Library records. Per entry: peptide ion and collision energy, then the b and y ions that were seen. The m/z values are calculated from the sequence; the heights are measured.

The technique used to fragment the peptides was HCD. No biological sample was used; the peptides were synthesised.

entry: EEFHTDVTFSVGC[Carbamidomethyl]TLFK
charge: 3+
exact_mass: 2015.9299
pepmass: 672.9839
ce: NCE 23
mass/charge|Rel. Int.|assignment
147.113|9.0|y1
294.181|3.0|y2
412.720|7.0|y7(2+)
456.236|3.0|y8(2+)
480.209|8.0|b8(2+)
529.771|15.0|y9(2+)
580.294|2.0|y10(2+)
597.259|12.0|b10(2+)
668.344|11.0|y5
725.365|100.0|y6
824.433|27.0|y7
858.363|12.0|b7
911.466|37.0|y8
959.411|17.0|b8
1058.534|11.0|y9
1106.479|8.0|b9
1193.511|7.0|b10
END

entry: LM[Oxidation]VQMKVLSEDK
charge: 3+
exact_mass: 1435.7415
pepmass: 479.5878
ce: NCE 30
mass/charge|Rel. Int.|assignment
147.113|30.0|y1
261.127|43.0|b2
262.140|56.0|y2
296.153|2.0|y5(2+)
360.195|8.0|b3
391.182|9.0|y3
409.735|10.0|y7(2+)
475.255|8.0|y8(2+)
478.214|57.0|y4
488.254|14.0|b4
539.284|16.0|y9(2+)
588.818|100.0|y10(2+)
591.298|71.0|y5
619.294|14.0|b5
662.336|100.0|y11(2+)
690.367|53.0|y6
747.389|7.0|b6
818.462|19.0|y7
846.458|12.0|b7
949.502|35.0|y8
1077.561|11.0|y9
END

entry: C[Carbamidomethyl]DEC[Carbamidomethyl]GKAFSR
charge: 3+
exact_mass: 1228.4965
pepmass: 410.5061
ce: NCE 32
mass/charge|Rel. Int.|assignment
175.119|18.0|y1
205.113|2.0|y3(2+)
262.151|27.0|y2
276.065|9.0|b2
304.679|6.0|y5(2+)
333.190|13.0|y6(2+)
405.107|10.0|b3
409.219|46.0|y3
413.205|43.0|y7(2+)
477.727|15.0|y8(2+)
480.257|100.0|y4
535.240|30.0|y9(2+)
608.352|13.0|y5
665.373|39.0|y6
825.404|15.0|y7
END

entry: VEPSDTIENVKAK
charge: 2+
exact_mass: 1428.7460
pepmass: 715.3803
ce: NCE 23
mass/charge|Rel. Int.|assignment
218.150|1.0|y2
229.118|8.0|b2
601.325|100.0|y11(2+)
665.846|3.0|y12(2+)
688.399|2.0|y6
902.531|1.0|y8
1017.557|1.0|y9
1104.589|1.0|y10
1201.642|9.0|y11
END

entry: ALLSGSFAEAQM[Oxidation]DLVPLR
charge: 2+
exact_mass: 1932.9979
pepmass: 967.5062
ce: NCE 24
mass/charge|Rel. Int.|assignment
175.119|5.0|y1
185.128|5.0|b2
298.213|3.0|b3
385.256|100.0|y3
442.266|1.0|b5
484.324|13.0|y4
529.298|2.0|b6
597.408|3.0|y5
676.366|3.0|b7
712.435|4.0|y6
747.404|4.0|b8
818.904|3.0|y15(2+)
859.471|6.0|y7
875.446|3.0|y16(2+)
876.446|5.0|b9
947.483|3.0|b10
987.529|9.0|y8
1058.566|12.0|y9
1187.609|13.0|y10
1258.646|16.0|y11
1337.604|2.0|b13
1405.714|9.0|y12
1450.688|4.0|b14
1492.746|5.0|y13
1549.768|23.0|y14
1636.800|5.0|y15
END

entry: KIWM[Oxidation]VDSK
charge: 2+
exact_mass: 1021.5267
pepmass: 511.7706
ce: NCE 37
mass/charge|Rel. Int.|assignment
147.113|24.1|y1
234.145|100.0|y2
242.186|8.6|b2
298.141|1.7|y5(2+)
349.172|25.9|y3
428.266|6.9|b3
448.240|25.9|y4
575.301|3.4|b4
595.276|13.8|y5
674.369|1.7|b5
781.355|36.2|y6
789.396|12.1|b6
876.428|1.7|b7
894.439|10.3|y7
END